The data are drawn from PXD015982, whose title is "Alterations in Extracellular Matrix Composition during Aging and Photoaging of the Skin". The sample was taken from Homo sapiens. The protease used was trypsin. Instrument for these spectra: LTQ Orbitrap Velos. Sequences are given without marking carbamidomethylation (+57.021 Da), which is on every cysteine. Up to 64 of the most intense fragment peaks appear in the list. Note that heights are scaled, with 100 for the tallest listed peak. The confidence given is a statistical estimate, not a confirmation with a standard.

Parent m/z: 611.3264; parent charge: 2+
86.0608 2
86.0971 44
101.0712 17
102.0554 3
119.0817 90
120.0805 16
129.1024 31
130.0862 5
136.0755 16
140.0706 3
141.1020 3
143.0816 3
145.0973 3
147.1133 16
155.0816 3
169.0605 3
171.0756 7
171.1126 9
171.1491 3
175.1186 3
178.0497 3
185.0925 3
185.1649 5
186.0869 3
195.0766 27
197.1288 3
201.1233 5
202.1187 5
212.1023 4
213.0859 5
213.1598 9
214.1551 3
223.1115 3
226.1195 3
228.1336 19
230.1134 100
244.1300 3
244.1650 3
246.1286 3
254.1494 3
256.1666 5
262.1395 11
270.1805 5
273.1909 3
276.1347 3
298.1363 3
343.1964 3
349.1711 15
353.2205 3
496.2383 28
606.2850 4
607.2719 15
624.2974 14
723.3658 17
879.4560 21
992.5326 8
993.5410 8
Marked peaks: [(147.1133, "y1 +K"), (262.1395, "y2 +D"), (349.1711, "y3 +S"), (496.2383, "y4 +F"), (624.2974, "y5 +Q"), (723.3658, "y6 +V"), (879.4560, "y8 +GV"), (992.5326, "y9 +I"), (230.1134, "b2 +TQ"), (343.1964, "b3 +I"), (129.1024, "y1-H2O"), (130.0862, "y1-NH3"), (244.1300, "y2-H2O"), (606.2850, "y5-H2O"), (607.2719, "y5-NH3"), (212.1023, "b2-H2O"), (213.0859, "b2-NH3"), (202.1187, "a2"), (171.1126, "int(IG)"), (228.1336, "int(VQ)"), (256.1666, "int(GVV)"), (270.1805, "int(IGV)"), (276.1347, "int(QF)"), (86.0971, "Imm-L/I"), (101.0712, "Imm-Q"), (120.0805, "Imm-F"), (993.5410, "y9 isotope")]
Plausible peptides:
* TQIGVVQFSDK (very high, 99%)
Mods: none; Molecular formula: C54H88N14O18; Error: -1.5 ppm; Backbone bonds with an ion: 8 of 10; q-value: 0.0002; Protein: Collagen alpha-5(VI) chain (COL6A5, A8TX70); Residues: 665-675; Stretches of unproven order: T1-Q2, G4-V5